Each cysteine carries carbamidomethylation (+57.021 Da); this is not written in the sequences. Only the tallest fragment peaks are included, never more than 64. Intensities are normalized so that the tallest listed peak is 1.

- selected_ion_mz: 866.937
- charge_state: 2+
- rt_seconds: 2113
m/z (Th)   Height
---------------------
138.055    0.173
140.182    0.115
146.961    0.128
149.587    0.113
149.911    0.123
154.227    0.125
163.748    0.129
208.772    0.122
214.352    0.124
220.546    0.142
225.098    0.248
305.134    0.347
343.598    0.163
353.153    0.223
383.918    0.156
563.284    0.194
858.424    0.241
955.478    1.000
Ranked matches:
- HSQPISQPPDVTNNAK: 90%
Calculated mass: 1731.8540 Da; Share of listed intensity explained: 49%; Bond coverage: 5 of 15; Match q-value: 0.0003; Organism: Mytilus edulis; Residues the ladder does not order: H1-S2, P4-I5, S6-Q7, P9-K16
Ions assigned: 858.424 is y8; 955.478 is y9; 225.098 is b2; 353.153 is b3; 563.284 is b5

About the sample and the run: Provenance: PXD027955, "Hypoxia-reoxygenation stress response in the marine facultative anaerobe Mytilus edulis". This sample is of Mytilus edulis origin. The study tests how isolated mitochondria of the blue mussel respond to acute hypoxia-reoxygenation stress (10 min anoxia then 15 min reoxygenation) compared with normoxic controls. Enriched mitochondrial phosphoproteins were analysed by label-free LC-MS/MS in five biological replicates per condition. Conditions of this sample: material: digestive gland mitochondria; extract: phosphoprotein enrichment; treatment: normoxic control. The proteins had been digested by trypsin. Acquisition instrument: Q Exactive.